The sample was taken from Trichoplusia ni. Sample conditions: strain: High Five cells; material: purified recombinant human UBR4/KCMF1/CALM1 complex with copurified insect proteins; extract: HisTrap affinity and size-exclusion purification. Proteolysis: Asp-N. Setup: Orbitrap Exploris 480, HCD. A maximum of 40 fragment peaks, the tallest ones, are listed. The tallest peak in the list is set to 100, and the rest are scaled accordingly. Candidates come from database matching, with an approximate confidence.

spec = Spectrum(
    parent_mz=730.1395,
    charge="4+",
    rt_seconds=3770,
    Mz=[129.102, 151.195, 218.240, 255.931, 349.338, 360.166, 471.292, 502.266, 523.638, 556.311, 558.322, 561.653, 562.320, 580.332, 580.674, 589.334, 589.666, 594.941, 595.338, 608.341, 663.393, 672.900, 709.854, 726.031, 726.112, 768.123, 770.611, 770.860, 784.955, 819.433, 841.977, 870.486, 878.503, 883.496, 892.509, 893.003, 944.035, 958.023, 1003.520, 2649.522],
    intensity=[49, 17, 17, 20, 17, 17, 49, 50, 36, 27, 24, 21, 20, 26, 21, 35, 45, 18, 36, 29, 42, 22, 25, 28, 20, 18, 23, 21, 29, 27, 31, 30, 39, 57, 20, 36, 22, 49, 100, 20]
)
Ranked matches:
1. DRKVAKRQLFTPQNTMPSNFSPVQK | 90%
Theoretical neutral mass: 2916.5392 Da
Precursor mass error: -3.5 ppm
Explained intensity: 50%
From protein: m7GpppN-mRNA hydrolase (LOC113493800, A0A7E5VH31)
Residues: 395-419
Organism: Trichoplusia ni
Identified fragments: 129.102 = y1-H2O, 471.292 = y4, 502.266 = y9^2+, 523.638 = b13^3+, 558.322 = y5, 561.653 = b14^3+, 595.338 = b15^3+, 663.393 = b11-H2O^2+, 784.955 = b13^2+, 819.433 = y7, 841.977 = b14^2+, 883.496 = b15-H2O^2+, 892.509 = b15^2+, 958.023 = b16^2+, 1003.520 = y9